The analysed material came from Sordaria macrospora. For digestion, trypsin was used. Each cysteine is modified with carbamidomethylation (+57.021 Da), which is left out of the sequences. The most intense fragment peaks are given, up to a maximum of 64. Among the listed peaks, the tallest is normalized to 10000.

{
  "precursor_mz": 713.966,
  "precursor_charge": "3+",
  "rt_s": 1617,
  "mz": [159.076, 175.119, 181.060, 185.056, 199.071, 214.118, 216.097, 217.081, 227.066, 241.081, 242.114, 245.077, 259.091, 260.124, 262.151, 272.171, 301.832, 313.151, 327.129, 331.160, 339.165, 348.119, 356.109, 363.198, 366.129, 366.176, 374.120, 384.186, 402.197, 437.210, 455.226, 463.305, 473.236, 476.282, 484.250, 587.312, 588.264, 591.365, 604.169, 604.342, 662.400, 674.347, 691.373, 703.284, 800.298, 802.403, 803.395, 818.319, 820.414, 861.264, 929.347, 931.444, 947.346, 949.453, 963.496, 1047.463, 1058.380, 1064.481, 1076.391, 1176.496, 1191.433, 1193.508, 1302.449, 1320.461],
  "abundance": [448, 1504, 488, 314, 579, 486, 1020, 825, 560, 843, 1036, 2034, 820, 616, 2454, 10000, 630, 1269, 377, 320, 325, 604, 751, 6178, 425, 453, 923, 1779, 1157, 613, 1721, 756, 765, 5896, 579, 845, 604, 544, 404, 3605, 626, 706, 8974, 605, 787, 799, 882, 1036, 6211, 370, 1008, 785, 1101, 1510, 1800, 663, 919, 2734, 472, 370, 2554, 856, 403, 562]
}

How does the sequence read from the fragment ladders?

Precursor: m/z 713.966; charge: 3+; neutral mass: 2138.876 Da.

The y ladder begins at 19.018 (water plus a proton) and is read from the C-terminus:
y1 175.119: +156.101 = R
y2 262.151: +87.032 = S
y3 363.198: +101.047 = T
y4 476.282: +113.084 = L/I
y5 604.342: +128.060 = Q
y6 691.373: +87.031 = S
y7 820.414: +129.041 = E
y8 949.453: +129.039 = E
y9 1064.481: +115.028 = D
y10 1193.508: +129.027 = E
Mass difference, last y ion to MH+: 946.38 = a gap, left open

For the b series, read from the N-terminus and start from a proton (1.007):
b2 159.076: +158.069 = a gap that could be A + S, or G + T
b3 260.124: +101.048 = T
b4 331.160: +71.036 = A
b5 402.197: +71.037 = A
b6 473.236: +71.039 = A
b7 588.264: +115.028 = D
b8 703.284: +115.020 = D
b9 818.319: +115.035 = D
b10 947.346: +129.027 = E
b11 1076.391: +129.045 = E
b12 1191.433: +115.042 = D
b13 1320.461: +129.028 = E

Together the steps give [158.069]TAAADDDEEDEESQLTSR, with each open stretch written as its mass. L stands for leucine or isoleucine, which have the same mass.

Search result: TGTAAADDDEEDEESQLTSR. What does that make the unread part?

The gap of 158.069 is TG, calculated 158.069.
The whole peptide comes to 2138.872 Da, against 2138.876 measured.

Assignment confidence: high
What each peak is:
- 159.076: b2
- 175.119: y1
- 199.071: ES-H2O internal
- 214.118: AAA internal
- 216.097: SQ internal
- 217.081: ES internal
- 227.066: DE-H2O internal
- 241.081: EE-H2O internal
- 242.114: b3-H2O
- 245.077: DE internal
- 259.091: EE internal
- 260.124: b3
- 262.151: y2
- 313.151: b4-H2O
- 331.160: b4
- 356.109: DEE-H2O internal
- 363.198: y3
- 374.120: DEE internal
- 384.186: b5-H2O
- 402.197: b5
- 455.226: b6-H2O
- 473.236: b6
- 476.282: y4
- 587.312: y5-NH3
- 588.264: b7
- 604.342: y5
- 674.347: y6-NH3
- 691.373: y6
- 703.284: b8
- 800.298: b9-H2O
- 802.403: y7-H2O
- 803.395: y7-NH3
- 818.319: b9
- 820.414: y7
- 929.347: b10-H2O
- 931.444: y8-H2O
- 947.346: b10
- 949.453: y8
- 1047.463: y9-NH3
- 1058.380: b11-H2O
- 1064.481: y9
- 1076.391: b11
- 1176.496: y10-NH3
- 1191.433: b12
- 1193.508: y10
- 1302.449: b13-H2O
- 1320.461: b13